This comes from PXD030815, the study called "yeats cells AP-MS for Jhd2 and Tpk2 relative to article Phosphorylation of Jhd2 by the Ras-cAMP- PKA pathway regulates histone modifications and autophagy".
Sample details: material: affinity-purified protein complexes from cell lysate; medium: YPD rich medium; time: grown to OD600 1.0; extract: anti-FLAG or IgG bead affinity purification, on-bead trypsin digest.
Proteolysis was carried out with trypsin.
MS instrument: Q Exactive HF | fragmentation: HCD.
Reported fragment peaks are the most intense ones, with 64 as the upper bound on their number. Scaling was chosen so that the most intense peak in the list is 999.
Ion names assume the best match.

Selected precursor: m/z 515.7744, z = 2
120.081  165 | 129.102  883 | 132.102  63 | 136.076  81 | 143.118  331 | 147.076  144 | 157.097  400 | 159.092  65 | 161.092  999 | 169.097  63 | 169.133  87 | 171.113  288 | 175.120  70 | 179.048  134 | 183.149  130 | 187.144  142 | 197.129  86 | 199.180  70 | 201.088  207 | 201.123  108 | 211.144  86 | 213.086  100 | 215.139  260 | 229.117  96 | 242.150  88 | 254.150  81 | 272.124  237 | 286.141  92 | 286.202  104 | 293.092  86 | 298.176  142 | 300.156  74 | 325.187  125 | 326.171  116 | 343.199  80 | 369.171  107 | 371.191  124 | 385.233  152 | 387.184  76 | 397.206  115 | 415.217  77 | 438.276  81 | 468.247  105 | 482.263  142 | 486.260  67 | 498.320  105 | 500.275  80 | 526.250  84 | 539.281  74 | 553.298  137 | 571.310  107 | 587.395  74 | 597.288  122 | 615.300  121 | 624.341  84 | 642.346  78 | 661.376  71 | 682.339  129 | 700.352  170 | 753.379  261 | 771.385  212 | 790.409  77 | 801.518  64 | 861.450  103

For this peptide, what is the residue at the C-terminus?
That is alanine (A).

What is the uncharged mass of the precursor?
The value is 1029.534 Da, the product of (m/z − 1.00728) and 2.

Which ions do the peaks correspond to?
y2 161.09; a2 129.10; b2 157.10; internal AV-CO 143.12; internal AV 171.11; b8-H2O 753.38; internal TL 215.14; internal AEA 272.12; b8 771.39; internal AE 201.09; b7 700.35; b5-H2O 482.26; internal TL-CO 187.14; b6-H2O 553.30; b7-H2O 682.34; internal AEAV 371.19; internal VE-CO 201.12; b6 571.31; b4-H2O 369.17; internal VE 229.12; b3 286.14; y3-H2O 242.15; internal TL-H2O 197.13; b5 500.28; internal ETLA 415.22; b4 387.18; internal EAV 300.16

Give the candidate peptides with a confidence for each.
* GVETLAEAVAA, probability 99%